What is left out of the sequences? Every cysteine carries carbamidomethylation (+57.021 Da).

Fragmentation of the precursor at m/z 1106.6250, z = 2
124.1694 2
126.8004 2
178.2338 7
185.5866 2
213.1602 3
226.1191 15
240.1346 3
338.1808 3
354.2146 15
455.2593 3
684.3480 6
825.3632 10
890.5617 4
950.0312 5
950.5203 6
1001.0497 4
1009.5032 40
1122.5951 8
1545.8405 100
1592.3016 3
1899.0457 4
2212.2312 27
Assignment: VLTPQKPVNLLPEVPSHTSR (90%)
Mods: none
Elemental formula: C99H166N28O29
Bonds covered: 6 of 19
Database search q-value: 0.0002
Taxon: Trichoplusia ni
Neutral mass: 2211.235 Da
Order not shown by the fragments: V1-L2, P4-K6, P7-L10, P12-V14, P15-R20
Ions assigned: {"1545.8405": "y14+", "1009.5032": "y9+", "354.2146": "int(PQK)", "226.1191": "int(PQ)", "1122.5951": "y10+", "684.3480": "y6+", "950.0312": "y17++", "1899.0457": "y17+", "213.1602": "b2+", "455.2593": "int(TPQK)"}

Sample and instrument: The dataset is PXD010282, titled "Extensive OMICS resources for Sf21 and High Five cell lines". The study's record names Spodoptera frugiperda and Trichoplusia ni. Sample details: strain: High Five; material: cells; extract: tryptic peptides, high pH reversed-phase prefractionated; method: MaxQuant Andromeda peak list, HCD FTMS. Protease for the digest: trypsin. Note that fragments of known charge are reported as if singly charged.